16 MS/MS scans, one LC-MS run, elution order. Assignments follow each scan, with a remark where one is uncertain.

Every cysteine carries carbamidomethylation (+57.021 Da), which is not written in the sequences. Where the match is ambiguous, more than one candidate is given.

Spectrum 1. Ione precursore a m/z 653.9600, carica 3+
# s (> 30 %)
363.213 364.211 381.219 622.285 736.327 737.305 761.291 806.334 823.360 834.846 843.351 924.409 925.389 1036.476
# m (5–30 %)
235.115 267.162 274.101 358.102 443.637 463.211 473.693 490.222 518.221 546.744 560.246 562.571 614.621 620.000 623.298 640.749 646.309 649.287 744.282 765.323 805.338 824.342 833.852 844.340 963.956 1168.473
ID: FKPGESFGGETSNS(-h2o)GDPHK, probability 15%; or FKPGESFGGETSNSGD(-h2o)PHK, probability 15%
Positional isomers that this scan does not fully resolve.
Ions assigned under the best match: y3 = 381.22 | y6 = 622.29 | y7 = 736.33 | y8 = 823.36 | y9 = 924.41 | b6 = 646.31 | b10 = 1036.48 | y8-H2O = 805.34 | y8-NH3 = 806.33 | y10-H2O++ = 518.22 | y17-H2O++ = 833.85 | b11-H2O++ = 560.25 | int GES = 274.10

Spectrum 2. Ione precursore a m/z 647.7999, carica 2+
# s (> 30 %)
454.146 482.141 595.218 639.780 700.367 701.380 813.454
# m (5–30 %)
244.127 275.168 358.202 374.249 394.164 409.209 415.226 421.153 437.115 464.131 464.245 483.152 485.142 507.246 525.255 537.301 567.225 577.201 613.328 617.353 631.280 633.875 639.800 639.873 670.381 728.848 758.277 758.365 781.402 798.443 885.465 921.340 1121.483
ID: CSN(-nh3)HIYYAKR, probability 40%
Ions assigned: y3 = 374.25 | y4 = 537.30 | y5 = 700.37 | y6 = 813.45 | b4 = 482.14 | b5 = 595.22 | b6 = 758.28 | b7 = 921.34 | b4-H2O = 464.13 | b5-H2O = 577.20 | a4 = 454.15 | a5 = 567.23

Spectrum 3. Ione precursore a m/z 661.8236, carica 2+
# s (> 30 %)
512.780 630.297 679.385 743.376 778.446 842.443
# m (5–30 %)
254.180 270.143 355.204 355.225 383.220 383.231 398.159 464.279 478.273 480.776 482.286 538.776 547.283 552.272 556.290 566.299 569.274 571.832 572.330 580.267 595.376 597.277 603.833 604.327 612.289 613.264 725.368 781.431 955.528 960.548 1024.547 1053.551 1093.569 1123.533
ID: LSS(ph)LVIQM(ox)AHK, probability 90%; or LS(ph)SLVIQM(ox)AHK, probability 5%
Positional isomers that this scan does not fully resolve.
Calculated mass: 1321.6465 Da
Mass error: -10.5 ppm
Ions assigned under the best match: y3 = 355.20 | y5 = 630.30 | y6 = 743.38 | y7 = 842.44 | y8 = 955.53 | y8++ = 478.27 | b5 = 580.27 | y5-CH4SO = 566.30 | y5-NH3 = 613.26 | y6-CH4SO = 679.39 | y7-CH4SO = 778.45 | y9-H3PO4 = 1024.55 | y9-H3PO4++ = 512.78 | y10-H3PO4++ = 556.29 | b3-H3PO4 = 270.14 | b4-H3PO4 = 383.22 | b5-H3PO4 = 482.29 | b6-H3PO4 = 595.38 | a5 = 552.27

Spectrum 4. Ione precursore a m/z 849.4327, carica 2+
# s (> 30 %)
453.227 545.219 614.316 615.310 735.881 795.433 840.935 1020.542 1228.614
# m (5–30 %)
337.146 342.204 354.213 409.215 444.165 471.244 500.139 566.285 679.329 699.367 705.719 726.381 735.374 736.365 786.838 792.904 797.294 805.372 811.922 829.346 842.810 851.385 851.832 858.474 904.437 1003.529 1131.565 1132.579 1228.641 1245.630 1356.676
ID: none found

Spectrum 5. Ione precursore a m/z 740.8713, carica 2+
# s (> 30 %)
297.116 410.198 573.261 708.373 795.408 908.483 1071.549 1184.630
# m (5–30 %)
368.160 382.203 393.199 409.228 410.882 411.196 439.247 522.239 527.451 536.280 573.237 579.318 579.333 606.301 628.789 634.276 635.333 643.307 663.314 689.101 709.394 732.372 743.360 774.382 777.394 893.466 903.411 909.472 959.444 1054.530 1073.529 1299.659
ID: QAD(-h2o)LYISEGLHPR, probability 60%
Ions assigned: y3 = 409.23 | y5 = 579.33 | y6 = 708.37 | y7 = 795.41 | y8 = 908.48 | y9 = 1071.55 | y9++ = 536.28 | y10 = 1184.63 | b3 = 297.12 | b4 = 410.20 | b5 = 573.26 | b9 = 959.44 | y7-H2O = 777.39 | a4 = 382.20 | p-NH3++ = 732.37

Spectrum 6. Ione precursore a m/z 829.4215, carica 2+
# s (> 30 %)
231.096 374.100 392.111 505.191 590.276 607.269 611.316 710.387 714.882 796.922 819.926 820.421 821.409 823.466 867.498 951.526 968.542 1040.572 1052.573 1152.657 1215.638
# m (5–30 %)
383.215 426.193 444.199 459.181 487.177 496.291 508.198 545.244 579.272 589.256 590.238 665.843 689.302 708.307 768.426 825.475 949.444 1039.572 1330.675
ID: EM(ox)DILATVNHGSIIK at M+1, probability 90%
Calculated mass: 1655.8553 Da
Ions assigned: y7 = 768.43 | y8 = 867.50 | y9 = 968.54 | y10 = 1039.57 | y11 = 1152.66 | b3 = 392.11 | b4 = 505.19 | b6 = 689.30 | y9-NH3 = 951.53 | b3-H2O = 374.10 | b4-H2O = 487.18 | b11-H2O++ = 590.28 | p-CH4SO++ = 796.92 | p-H2O++ = 819.93 | p-NH3++ = 820.42 | y10 isotope = 1040.57

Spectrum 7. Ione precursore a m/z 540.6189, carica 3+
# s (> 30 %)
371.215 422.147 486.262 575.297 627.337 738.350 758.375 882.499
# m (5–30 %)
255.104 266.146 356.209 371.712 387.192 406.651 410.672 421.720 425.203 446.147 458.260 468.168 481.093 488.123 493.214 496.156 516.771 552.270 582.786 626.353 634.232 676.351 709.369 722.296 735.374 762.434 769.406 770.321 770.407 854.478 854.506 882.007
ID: RTEVLT(-h2o)SLYEEAVK, probability 25%; or RTEVLTS(-h2o)LYEEAVK, probability 15%
Positional isomers that this scan does not fully resolve.
Ions assigned under the best match: y5 = 575.30 | y6 = 738.35 | b3 = 387.19 | b4 = 486.26 | b7 = 769.41 | b8 = 882.50 | a8 = 854.51

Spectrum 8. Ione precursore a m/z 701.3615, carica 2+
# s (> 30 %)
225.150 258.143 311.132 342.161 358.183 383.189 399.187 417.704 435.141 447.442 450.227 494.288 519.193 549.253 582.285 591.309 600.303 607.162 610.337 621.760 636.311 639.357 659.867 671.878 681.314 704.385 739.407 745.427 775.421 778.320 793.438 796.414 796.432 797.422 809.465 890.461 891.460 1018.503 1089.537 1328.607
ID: LAQAQDALD(-h2o)ALYK, probability 90%
Calculated mass: 1400.7300 Da
Mass error: -15.4 ppm
Ions assigned: y4 = 494.29 | y5 = 591.31 | y6 = 704.39 | y7 = 775.42 | y9 = 1018.50 | y10 = 1089.54 | y12-NH3++ = 636.31 | b7-NH3 = 681.31

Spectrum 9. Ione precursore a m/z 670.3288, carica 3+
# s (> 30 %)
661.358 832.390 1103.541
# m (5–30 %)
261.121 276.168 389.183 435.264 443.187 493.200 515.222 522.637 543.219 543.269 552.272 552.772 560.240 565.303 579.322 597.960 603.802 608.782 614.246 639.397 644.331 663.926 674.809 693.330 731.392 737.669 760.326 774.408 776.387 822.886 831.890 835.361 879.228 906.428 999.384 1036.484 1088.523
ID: AFKPYQGNPT(-h2o)FDPEFIR, probability 35%
Ions assigned: y3 = 435.26 | y5 = 661.36 | y6 = 776.39 | y9 = 1103.54 | y9++ = 552.27 | y14++ = 831.89 | b12++ = 674.81 | y5-NH3 = 644.33 | y7-NH3 = 906.43 | y9-H2O++ = 543.27 | y12-NH3++ = 693.33 | y14-H2O++ = 822.89 | b11-NH3++ = 608.78 | int PY = 261.12 | int FK = 276.17 | int PT(-h2o)FD = 443.19 | int PYQGN = 560.24 | y9++ isotope = 552.77 | y14++ isotope = 832.39

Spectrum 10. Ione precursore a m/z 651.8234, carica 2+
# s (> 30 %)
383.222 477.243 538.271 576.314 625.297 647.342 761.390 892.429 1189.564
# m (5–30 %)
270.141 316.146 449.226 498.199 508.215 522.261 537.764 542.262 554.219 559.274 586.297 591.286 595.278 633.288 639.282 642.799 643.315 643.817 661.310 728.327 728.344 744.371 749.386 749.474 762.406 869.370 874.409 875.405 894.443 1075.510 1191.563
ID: IDS(-h2o)LMNAVGCLK, probability 50%; or ID(-h2o)SLMNAVGCLK, probability 30%
Positional isomers that this scan does not fully resolve.
Ions assigned under the best match: y4 = 477.24 | y5 = 576.31 | y6 = 647.34 | y7 = 761.39 | y8 = 892.43 | y10++ = 537.76 | y11 = 1189.56 | y11++ = 595.28 | b5 = 542.26 | y7-NH3 = 744.37 | y8-NH3 = 875.41 | b6-NH3 = 639.28 | a3 = 270.14 | p-NH3++ = 643.32 | y10++ isotope = 538.27 | p-NH3++ isotope = 643.82

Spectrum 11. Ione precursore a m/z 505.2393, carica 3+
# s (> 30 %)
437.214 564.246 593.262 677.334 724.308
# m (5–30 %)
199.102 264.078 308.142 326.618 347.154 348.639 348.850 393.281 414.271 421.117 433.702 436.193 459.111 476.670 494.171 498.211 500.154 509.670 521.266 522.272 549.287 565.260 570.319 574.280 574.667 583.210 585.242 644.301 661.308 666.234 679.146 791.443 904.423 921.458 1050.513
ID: PETHQMLLQTCR, probability 85%
Calculated mass: 1512.7177 Da
Mass error: -14.3 ppm
Ions assigned: y3 = 436.19 | y4 = 564.25 | y5 = 677.33 | y7 = 921.46 | b5 = 593.26 | b6 = 724.31 | y7-NH3 = 904.42 | int THQM = 498.21

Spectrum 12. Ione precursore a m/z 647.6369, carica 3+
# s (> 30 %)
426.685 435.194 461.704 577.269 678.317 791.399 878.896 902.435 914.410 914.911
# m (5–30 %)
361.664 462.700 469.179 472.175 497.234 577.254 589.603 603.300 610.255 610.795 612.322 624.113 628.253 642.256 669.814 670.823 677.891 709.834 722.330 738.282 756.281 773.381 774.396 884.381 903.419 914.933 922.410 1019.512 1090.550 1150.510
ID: IAS(-h2o)EMAHEAVELTAAEMR, probability 30%; or IASE(-h2o)MAHEAVELTAAEMR, probability 25%; or IASEMAHE(-h2o)AVELTAAEMR, probability 25%
Positional isomers that this scan does not fully resolve.
Ions assigned under the best match: y3 = 435.19 | y5 = 577.27 | y6 = 678.32 | y7 = 791.40 | y9 = 1019.51 | y10 = 1090.55 | y16++ = 878.90 | y17++ = 914.41 | b7 = 722.33 | b7++ = 361.66 | b9 = 922.41 | b9++ = 461.70 | b11 = 1150.51 | y7-H2O = 773.38 | y8-H2O = 902.44 | y8-NH3 = 903.42 | y12-H2O++ = 669.81 | y17++ isotope = 914.91

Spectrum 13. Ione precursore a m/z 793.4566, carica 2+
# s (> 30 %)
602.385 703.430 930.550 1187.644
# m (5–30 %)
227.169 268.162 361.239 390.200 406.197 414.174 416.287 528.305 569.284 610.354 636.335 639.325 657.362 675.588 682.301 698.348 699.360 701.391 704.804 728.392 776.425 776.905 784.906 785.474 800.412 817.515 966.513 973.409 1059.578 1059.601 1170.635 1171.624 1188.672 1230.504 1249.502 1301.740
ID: LATIQQ(deam)NLTQLTLK, probability 95%
Calculated mass: 1584.9087 Da
Mass error: -6.3 ppm
Ions assigned: y3 = 361.24 | y5 = 602.39 | y6 = 703.43 | y8 = 930.55 | y9 = 1059.60 | y10 = 1187.64 | y12++ = 701.39 | y10-NH3 = 1170.64 | y13-NH3++ = 728.39 | b3-H2O = 268.16 | b6-NH3 = 639.33 | b9-H2O = 966.51

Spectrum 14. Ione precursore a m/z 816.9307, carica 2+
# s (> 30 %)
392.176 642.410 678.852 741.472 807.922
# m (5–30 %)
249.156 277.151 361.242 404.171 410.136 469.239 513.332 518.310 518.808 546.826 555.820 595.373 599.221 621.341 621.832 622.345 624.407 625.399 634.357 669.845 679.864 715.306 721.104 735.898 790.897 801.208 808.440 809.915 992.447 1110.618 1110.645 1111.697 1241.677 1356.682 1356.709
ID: YLDMGT(-h2o)TQVPLATLK, probability 20%; or YLDMGTT(-h2o)QVPLATLK, probability 20%
Positional isomers that this scan does not fully resolve.
Ions assigned under the best match: y3 = 361.24 | y6 = 642.41 | y7 = 741.47 | y11 = 1110.65 | y11++ = 555.82 | y12 = 1241.68 | y12++ = 621.34 | y13 = 1356.71 | y13++ = 678.85 | b2 = 277.15 | b3 = 392.18 | y6-H2O = 624.41 | y10-H2O++ = 518.31 | y10-NH3++ = 518.81 | y11-H2O++ = 546.83 | y13-H2O++ = 669.85 | a2 = 249.16 | p-H2O++ = 807.92

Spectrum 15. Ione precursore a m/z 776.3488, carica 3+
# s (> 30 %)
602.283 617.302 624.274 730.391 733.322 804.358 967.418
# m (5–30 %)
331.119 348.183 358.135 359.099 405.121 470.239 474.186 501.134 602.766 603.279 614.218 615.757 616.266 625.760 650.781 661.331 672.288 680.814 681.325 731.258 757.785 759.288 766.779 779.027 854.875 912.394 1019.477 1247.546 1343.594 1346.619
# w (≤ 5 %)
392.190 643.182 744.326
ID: LPCVFICENNLYAMGT(-h2o)SAER, probability 15%; or LPCVFICENNLYAMGTS(-h2o)AER, probability 10%; or LPCVFICENNLYAMGTSAE(-h2o)R, probability 10%
Positional isomers that this scan does not fully resolve.
Ions assigned under the best match: y6 = 602.28 | y7 = 733.32 | y8 = 804.36 | y9 = 967.42 | b4 = 470.24 | b5 = 617.30 | b6 = 730.39 | b10 = 1247.55 | b11-NH3 = 1343.59

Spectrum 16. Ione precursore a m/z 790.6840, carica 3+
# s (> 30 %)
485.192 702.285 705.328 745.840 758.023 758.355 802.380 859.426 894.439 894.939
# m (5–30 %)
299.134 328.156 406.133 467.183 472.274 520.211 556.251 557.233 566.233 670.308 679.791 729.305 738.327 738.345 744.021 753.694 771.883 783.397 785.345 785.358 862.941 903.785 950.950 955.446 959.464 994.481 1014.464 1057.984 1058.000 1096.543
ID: GTGS(ph)AEALLQNAYQAIHNEM(ox)R, probability 60%; or GT(ph)GSAEALLQNAYQAIHNEM(ox)R, probability 15%
Positional isomers that this scan does not fully resolve.
Ions assigned under the best match: y5 = 702.29 | y8 = 1014.46 | y12++ = 745.84 | y13++ = 802.38 | y15++ = 894.44 | y17++ = 994.48 | b6-H3PO4 = 485.19 | p-H3PO4+++ = 758.02 | p-H3PO4+++ isotope = 758.36

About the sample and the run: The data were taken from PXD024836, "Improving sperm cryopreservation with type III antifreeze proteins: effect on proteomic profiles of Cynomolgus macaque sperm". Experimental condition: organism: Macaca fascicularis; material: sperm. Proteolysis: trypsin. MS instrument: timsTOF Pro.